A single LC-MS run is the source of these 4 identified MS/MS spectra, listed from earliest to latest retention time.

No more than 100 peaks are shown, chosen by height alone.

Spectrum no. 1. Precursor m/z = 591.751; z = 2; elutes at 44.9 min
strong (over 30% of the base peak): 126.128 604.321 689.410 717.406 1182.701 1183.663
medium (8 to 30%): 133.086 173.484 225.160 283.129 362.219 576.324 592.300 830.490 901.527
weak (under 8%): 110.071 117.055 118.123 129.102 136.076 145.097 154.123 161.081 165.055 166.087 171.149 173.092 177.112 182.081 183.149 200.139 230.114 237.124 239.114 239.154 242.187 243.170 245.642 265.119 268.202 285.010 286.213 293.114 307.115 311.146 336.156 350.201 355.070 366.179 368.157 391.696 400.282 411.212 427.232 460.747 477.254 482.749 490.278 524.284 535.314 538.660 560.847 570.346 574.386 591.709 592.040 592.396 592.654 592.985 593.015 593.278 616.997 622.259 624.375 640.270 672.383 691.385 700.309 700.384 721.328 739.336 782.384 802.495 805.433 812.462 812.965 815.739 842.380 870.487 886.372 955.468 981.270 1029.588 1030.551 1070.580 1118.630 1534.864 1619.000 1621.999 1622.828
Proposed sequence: THEQGSVM[Oxidation]MF
Probability correct: 85%
Competing matches: something unlisted 15%
Protein match: Deoxynucleoside triphosphate triphosphohydrolase SAMHD1 (SAMHD1, Q9Y3Z3)
Labelled peaks: {"110.071": "imm(H)", "166.087": "y1", "239.114": "b2", "368.157": "b3", "622.259": "b6-H2O", "640.270": "b6", "721.328": "b7-H2O", "739.336": "b7", "886.372": "b8"}

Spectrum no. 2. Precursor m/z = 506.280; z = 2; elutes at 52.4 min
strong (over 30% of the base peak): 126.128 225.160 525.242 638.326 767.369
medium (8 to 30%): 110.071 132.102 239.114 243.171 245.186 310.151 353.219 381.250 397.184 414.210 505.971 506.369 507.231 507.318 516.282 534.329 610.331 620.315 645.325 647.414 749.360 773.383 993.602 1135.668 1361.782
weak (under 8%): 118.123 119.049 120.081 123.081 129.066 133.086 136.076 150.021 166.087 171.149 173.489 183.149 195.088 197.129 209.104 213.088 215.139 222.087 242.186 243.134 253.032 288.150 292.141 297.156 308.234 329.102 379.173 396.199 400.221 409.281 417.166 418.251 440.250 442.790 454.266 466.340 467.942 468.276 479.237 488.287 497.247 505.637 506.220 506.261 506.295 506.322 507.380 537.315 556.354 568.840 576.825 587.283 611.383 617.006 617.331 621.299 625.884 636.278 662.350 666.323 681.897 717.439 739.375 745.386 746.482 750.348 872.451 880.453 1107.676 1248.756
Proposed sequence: THASQIELL
Probability correct: 99%
Competing matches: n/a
Protein match: MAD2L1-binding protein (MAD2L1BP, Q15013)
Labelled peaks: {"110.071": "imm(H)", "132.102": "y1", "239.114": "b2", "245.186": "y2", "292.141": "b3-H2O", "310.151": "b3", "379.173": "b4-H2O", "397.184": "b4", "400.221": "int. ASQI", "497.247": "a5", "525.242": "b5", "610.331": "a6", "620.315": "b6-H2O", "621.299": "b6-NH3", "638.326": "b6", "739.375": "a7", "749.360": "b7-H2O", "750.348": "b7-NH3", "767.369": "b7", "880.453": "b8"}

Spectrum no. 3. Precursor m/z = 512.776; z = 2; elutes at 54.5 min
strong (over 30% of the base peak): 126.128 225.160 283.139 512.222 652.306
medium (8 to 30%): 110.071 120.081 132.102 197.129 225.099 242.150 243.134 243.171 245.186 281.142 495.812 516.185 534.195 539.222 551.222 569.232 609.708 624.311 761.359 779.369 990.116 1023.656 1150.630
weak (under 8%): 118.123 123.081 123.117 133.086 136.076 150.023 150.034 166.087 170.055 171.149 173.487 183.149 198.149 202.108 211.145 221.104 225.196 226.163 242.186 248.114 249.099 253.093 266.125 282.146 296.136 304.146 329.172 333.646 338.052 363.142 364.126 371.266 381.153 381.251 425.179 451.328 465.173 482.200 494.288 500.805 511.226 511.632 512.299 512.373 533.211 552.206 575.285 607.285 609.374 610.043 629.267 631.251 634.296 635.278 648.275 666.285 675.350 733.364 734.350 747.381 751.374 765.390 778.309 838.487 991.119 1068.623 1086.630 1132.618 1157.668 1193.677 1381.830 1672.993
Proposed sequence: SHAENILQI
Probability correct: 99%
Competing matches: n/a
Protein match: Kelch-like protein 24 (KLHL24, Q6TFL4)
Labelled peaks: {"110.071": "imm(H)", "132.102": "y1", "225.099": "b2", "242.150": "y2-H2O", "243.134": "y2-NH3", "296.136": "b3", "425.179": "b4", "511.226": "a5", "539.222": "b5", "624.311": "a6", "634.296": "b6-H2O", "635.278": "b6-NH3", "652.306": "b6", "747.381": "b7-H2O", "765.390": "b7"}
Probably mixed in: QHDTSPLLL [z=2] - y2 245.186, b2 266.125, b3 381.153, b4 482.200, b5 569.232, b6 666.285, b7 779.369

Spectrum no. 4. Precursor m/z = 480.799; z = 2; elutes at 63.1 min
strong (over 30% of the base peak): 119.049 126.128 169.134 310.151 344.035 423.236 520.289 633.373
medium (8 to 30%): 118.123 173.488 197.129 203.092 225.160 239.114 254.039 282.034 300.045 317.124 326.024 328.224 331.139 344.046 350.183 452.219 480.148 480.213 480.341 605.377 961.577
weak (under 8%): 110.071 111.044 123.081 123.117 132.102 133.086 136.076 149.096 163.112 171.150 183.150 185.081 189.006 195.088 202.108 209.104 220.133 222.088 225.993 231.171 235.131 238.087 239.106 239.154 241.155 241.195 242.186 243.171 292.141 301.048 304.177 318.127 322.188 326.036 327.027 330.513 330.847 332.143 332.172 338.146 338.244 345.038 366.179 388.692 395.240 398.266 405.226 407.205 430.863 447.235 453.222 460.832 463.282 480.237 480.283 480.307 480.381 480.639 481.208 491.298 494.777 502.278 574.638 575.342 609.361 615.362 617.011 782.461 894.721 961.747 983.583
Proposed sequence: THALPIPVI
Probability correct: 99%
Competing matches: n/a
Protein match: Bifunctional glutamate/proline--tRNA ligase (EPRS1, P07814)
Labelled peaks: {"110.071": "imm(H)", "132.102": "y1", "231.171": "y2", "239.114": "b2", "292.141": "b3-H2O", "310.151": "b3", "322.188": "int. HAL", "328.224": "y3", "395.240": "a4", "405.226": "b4-H2O", "423.236": "b4", "502.278": "b5-H2O", "520.289": "b5", "605.377": "a6", "615.362": "b6-H2O", "633.373": "b6"}

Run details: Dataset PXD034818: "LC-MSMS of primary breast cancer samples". The sample originates from Homo sapiens. MHC I-associated peptides were eluted from fresh frozen tumours, labelled with TMTzero and desalted on C18. They were analysed by nanoLC (C18, 90 min gradient) on an Orbitrap Fusion with HCD MS/MS. Experimental condition: material: primary breast tumour tissue; clinical group: breast cancer; treatment: none (no chemotherapy before resection); extract: MHC class I-associated peptides. The peptides were not produced by a protease digestion step. Which instrument? Orbitrap Fusion.